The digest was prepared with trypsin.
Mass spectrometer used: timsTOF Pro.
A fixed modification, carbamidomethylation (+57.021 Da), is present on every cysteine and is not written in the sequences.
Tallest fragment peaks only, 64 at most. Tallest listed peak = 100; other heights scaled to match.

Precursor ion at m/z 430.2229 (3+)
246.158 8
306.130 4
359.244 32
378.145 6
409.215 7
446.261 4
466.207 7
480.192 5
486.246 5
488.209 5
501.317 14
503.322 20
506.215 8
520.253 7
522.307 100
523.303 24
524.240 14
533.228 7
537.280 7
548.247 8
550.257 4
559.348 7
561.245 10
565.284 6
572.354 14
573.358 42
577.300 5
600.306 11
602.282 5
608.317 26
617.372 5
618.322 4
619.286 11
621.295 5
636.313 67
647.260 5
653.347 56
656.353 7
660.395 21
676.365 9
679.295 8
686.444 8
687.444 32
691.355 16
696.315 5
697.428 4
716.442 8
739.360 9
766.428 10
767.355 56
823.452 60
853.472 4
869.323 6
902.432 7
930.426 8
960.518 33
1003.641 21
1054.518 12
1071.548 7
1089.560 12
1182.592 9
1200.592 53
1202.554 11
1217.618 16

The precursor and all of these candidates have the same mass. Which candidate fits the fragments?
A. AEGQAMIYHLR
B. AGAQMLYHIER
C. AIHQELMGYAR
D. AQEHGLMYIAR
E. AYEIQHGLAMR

AQEHGLMYIAR, listed as D.

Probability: 99%
Fragment ions: {"y2": 246.158, "y3": 359.244, "b4": 466.207, "y4": 522.307, "y10-H2O²⁺": 600.306, "a6": 608.317, "b6-NH3": 619.286, "b6": 636.313, "y5": 653.347, "a7": 739.360, "y6": 766.428, "b7": 767.355, "y7": 823.452, "b8": 930.426, "y8": 960.518, "y9-H2O": 1071.548, "y9": 1089.560, "y10-NH3": 1200.592, "y10": 1217.618}